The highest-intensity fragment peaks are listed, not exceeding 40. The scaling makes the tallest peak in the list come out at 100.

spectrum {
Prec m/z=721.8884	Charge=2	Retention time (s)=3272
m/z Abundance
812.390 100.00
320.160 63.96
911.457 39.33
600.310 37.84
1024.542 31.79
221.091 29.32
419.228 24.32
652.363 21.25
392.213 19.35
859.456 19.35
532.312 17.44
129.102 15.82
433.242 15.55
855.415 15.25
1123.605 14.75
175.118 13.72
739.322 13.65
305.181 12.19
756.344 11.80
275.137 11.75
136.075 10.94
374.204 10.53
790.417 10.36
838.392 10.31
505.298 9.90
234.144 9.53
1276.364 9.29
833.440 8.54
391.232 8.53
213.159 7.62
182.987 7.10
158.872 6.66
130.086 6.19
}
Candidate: GYVVLVPDVYYR (prob. 99%)
Mods: none; Explained intensity: 62%; Cleavages seen: 7 of 11; Protein's organism: Mycolicibacterium smegmatis; Termini: one end was not made by the enzyme
Peak labels:
m/z 136.075: Imm-Y
m/z 175.118: y1
m/z 213.159: int VL
m/z 221.091: b2
m/z 320.160: b3
m/z 391.232: a4
m/z 419.228: b4
m/z 532.312: b5
m/z 600.310: y4
m/z 812.390: y6
m/z 911.457: y7
m/z 1024.542: y8
m/z 1123.605: y9

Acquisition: Sample source (organism): Mycolicibacterium smegmatis. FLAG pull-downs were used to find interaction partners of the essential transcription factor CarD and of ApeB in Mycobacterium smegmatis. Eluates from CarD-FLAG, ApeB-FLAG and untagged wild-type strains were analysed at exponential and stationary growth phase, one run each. The sample: material: cells; genotype: wild type (untagged); time: stationary phase (24 h); medium: Middlebrook 7H9 with 0.2% glycerol and 0.05% Tween 80; extract: anti-FLAG immunoprecipitation eluate. Enzyme used for proteolysis: trypsin. Run on Orbitrap Fusion Lumos, fragmented with HCD.